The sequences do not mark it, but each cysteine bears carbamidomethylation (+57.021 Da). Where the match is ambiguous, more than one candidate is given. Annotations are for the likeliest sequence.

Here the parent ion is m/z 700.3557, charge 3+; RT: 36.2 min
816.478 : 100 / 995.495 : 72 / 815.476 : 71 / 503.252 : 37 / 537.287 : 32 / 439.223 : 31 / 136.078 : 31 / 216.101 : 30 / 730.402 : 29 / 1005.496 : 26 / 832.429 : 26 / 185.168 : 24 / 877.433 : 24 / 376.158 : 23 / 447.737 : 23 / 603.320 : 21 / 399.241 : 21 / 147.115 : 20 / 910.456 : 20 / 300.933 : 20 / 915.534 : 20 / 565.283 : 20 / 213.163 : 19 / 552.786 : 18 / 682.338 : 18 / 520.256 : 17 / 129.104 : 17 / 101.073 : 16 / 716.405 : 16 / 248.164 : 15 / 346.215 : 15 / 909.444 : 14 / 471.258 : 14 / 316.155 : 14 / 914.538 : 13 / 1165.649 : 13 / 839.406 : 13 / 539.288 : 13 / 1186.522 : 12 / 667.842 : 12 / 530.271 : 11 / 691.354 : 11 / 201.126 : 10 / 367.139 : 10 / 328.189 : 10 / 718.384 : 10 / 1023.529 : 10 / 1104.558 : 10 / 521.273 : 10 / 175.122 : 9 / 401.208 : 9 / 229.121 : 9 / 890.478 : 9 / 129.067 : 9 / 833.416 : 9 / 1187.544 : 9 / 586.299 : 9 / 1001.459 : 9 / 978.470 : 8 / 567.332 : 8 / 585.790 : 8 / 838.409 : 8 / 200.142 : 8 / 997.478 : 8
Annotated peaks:
147.115  y1
248.164  y2
718.384  y6
832.429  y7
995.495  y8
399.241  b3
567.332  b5
730.402  b6
877.433  b7
439.223  b7^2
1005.496  b8
503.252  b8^2
1104.558  b9
552.786  b9^2
129.104  y1-H2O
978.470  y8-NH3
682.338  b11-H2O^2
101.073  immonium Q
136.078  immonium Y
Match: LERPAYM[Oxidation]QVYNNEQVTK - 99%
Modified residues: oxidation on M7
Precursor error: +14.2 ppm
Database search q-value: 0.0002
Observed mass: 2098.045 Da
Residues the ladder does not order: L1-R3, P4-A5, N12-V15

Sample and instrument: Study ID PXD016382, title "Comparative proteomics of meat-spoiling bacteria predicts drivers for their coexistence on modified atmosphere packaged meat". Experimental condition: material: bacterial cells; medium: meat simulation medium; time: exponential growth phase. The digesting enzyme was trypsin. How were the spectra acquired? On Q Exactive HF-X, using HCD.